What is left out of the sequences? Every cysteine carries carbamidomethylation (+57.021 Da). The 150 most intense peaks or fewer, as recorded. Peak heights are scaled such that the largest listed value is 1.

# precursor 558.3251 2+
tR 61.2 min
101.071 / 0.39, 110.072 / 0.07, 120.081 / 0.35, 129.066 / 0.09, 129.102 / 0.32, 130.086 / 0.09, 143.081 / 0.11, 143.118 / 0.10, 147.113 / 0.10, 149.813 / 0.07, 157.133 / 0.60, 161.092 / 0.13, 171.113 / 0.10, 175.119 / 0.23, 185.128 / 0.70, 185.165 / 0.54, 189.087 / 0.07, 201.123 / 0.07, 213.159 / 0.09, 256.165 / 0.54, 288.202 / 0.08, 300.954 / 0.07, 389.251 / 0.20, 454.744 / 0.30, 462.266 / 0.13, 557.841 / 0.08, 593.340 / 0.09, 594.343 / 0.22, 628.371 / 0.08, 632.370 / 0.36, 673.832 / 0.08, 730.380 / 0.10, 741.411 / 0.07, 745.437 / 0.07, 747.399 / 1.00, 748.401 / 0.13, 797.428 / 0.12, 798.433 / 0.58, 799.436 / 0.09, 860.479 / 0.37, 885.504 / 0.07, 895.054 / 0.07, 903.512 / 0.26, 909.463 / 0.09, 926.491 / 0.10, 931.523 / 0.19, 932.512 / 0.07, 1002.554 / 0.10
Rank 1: LAALN[+0.9840]GLSLSR
Conf.: 0.99
Modifications: deamidation on N5; Formula: C48H86N14O16; Calculated monoisotopic mass: 1114.6346 Da; Error: +0.9 ppm; Intensity explained: 49%; Backbone bonds with an ion: 8 of 10; Neutral mass: 1114.636 Da; Stretches of unproven order: G6-L7, L9-S10
Explained peaks:
mz,ion
143.08,internal-AA
143.12,internal-GL-CO
157.13,a2
171.11,internal-GL
175.12,y1
185.13,b2
201.12,internal-LS
256.17,b3
462.27,y4
632.37,y6
730.38,y7-NH3
741.41,b8
747.40,y7
748.40,y7 13C
860.48,y8
931.52,y9
1002.55,y10

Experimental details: The sample originates from Mus musculus. Experimental condition: strain: mHippoE-2; material: hippocampal cell line lysate; extract: RNA pulldown, streptavidin-agarose, biotin elution. Peptides were produced with trypsin as the protease. For these measurements the instrument was Q Exactive HF.